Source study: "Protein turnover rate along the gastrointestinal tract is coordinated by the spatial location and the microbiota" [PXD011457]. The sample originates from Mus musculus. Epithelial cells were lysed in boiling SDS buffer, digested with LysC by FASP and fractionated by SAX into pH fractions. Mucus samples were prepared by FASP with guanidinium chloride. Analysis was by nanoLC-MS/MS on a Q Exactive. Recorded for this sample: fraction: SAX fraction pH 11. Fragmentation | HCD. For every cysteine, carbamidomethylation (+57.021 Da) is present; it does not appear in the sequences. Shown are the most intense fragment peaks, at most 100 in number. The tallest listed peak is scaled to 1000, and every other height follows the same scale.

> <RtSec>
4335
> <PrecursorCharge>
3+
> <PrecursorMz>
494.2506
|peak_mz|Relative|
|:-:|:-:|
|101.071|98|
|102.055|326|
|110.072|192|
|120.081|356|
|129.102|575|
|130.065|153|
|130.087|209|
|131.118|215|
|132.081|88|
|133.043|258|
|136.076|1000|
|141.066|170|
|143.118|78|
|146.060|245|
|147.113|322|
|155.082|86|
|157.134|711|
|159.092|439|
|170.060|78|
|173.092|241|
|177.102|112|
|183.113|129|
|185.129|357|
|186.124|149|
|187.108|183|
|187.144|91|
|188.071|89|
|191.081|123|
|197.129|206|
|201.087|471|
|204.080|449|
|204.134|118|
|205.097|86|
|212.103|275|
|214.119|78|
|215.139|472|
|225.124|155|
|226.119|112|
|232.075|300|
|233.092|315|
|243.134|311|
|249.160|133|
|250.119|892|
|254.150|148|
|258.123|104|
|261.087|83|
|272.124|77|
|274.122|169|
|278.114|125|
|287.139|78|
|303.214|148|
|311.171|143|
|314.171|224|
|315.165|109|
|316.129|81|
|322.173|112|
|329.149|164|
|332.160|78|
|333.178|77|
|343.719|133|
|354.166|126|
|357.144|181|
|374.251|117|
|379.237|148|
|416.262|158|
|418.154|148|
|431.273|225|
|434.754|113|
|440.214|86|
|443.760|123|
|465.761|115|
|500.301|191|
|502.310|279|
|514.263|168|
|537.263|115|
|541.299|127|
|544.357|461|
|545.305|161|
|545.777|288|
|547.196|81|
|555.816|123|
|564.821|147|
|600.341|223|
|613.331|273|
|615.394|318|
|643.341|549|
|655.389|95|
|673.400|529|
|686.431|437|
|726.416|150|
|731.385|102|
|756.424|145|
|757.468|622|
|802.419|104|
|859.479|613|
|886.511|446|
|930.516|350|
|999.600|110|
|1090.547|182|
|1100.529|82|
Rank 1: NYICAWELQRK
How sure: confident
PTMs: only the fixed ones; Monoisotopic mass: 1479.7293 Da; Precursor mass error: +0.5 ppm; From protein: WD repeat-containing protein 18 (Wdr18, Q4VBE8); Organism: Mus musculus; Order not shown by the fragments: N1-Y2
Fragment annotation: [(101.071, "imm. Q"), (102.055, "imm. E"), (129.102, "y1-H2O"), (130.087, "y1-NH3"), (133.043, "imm. C(cam)"), (136.076, "imm. Y"), (147.113, "y1"), (159.092, "imm. W"), (250.119, "a2"), (261.087, "b2-NH3"), (278.114, "b2"), (303.214, "y2"), (418.154, "int. CAW"), (431.273, "y3"), (465.761, "y7(2+)"), (537.263, "y8-NH3(2+)"), (544.357, "y4"), (545.777, "y8(2+)"), (547.196, "int. CAWE"), (655.389, "y5-H2O"), (673.400, "y5"), (859.479, "y6"), (930.516, "y7"), (1090.547, "y8")]